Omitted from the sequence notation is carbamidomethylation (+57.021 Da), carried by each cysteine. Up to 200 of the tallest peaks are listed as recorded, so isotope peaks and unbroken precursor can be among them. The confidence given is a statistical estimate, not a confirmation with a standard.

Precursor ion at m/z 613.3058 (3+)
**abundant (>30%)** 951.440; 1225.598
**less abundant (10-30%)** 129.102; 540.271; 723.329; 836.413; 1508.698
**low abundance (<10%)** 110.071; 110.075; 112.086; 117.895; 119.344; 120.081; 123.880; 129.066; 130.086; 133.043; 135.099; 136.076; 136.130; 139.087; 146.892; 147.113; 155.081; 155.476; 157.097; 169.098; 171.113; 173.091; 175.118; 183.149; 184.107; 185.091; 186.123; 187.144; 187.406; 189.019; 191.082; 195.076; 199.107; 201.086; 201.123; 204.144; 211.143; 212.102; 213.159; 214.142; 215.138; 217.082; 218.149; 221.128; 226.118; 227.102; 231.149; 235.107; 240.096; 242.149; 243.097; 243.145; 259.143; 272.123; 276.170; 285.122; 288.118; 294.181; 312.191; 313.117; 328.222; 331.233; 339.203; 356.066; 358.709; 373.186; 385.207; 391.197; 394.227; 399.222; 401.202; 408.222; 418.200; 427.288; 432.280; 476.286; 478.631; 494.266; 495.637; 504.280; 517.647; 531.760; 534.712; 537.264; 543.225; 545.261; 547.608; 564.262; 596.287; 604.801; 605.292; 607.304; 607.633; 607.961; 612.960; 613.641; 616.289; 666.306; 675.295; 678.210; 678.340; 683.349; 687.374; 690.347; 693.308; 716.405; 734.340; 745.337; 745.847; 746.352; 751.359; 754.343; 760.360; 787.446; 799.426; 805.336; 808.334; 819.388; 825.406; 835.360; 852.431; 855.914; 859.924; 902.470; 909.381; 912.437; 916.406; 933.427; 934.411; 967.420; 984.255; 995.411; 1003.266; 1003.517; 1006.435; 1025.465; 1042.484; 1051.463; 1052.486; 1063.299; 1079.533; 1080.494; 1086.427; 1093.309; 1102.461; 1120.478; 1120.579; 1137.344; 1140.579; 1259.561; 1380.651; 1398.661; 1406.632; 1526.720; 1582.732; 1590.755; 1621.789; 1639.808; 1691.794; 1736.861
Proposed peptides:
- TPIQEEHTDAHFTLAK: 0.99
Molecular formula: C81H124N22O27
Calculated monoisotopic mass: 1836.9006 Da
Matched intensity: 24%
Taxon: Mus musculus
Precursor neutral mass: 1836.896 Da
Peak assignments:
m/z 110.07: Imm-H
m/z 120.08: Imm-F
m/z 129.10: y1-H2O
m/z 130.09: y1-NH3
m/z 147.11: y1
m/z 171.11: a2
m/z 199.11: b2
m/z 201.12: y2-NH3
m/z 218.15: y2
m/z 294.18: b3-H2O
m/z 312.19: b3
m/z 331.23: y3
m/z 358.71: y6++
m/z 394.23: y7++
m/z 418.20: b7++
m/z 432.28: y4
m/z 607.30: precursor-H2O+++
m/z 607.63: precursor-NH3+++
m/z 716.41: y6
m/z 745.34: b13-H2O++
m/z 754.34: b13++
m/z 787.45: y7
m/z 859.92: y15-H2O++
m/z 902.47: y8
m/z 1003.52: y9
m/z 1051.46: b9
m/z 1140.58: y10
m/z 1259.56: b11
m/z 1380.65: y12-H2O
m/z 1398.66: y12
m/z 1406.63: b12
m/z 1508.70: y13-H2O
m/z 1526.72: y13
m/z 1621.79: y14-H2O
m/z 1639.81: y14
m/z 1691.79: b15
m/z 1736.86: y15

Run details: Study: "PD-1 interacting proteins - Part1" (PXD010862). Source species: Mus musculus. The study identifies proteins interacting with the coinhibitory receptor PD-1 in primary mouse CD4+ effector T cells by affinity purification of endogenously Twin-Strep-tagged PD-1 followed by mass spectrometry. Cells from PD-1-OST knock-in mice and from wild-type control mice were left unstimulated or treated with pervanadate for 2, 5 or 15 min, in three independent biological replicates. The sample: material: CD4+ effector T cells; extract: Strep-Tactin affinity purification of PD-1 complexes. Peptides were produced with trypsin as the protease. The instrument was Orbitrap Fusion Lumos. Fragment m/z values are singly charged equivalents where a charge could be assigned, and as recorded otherwise.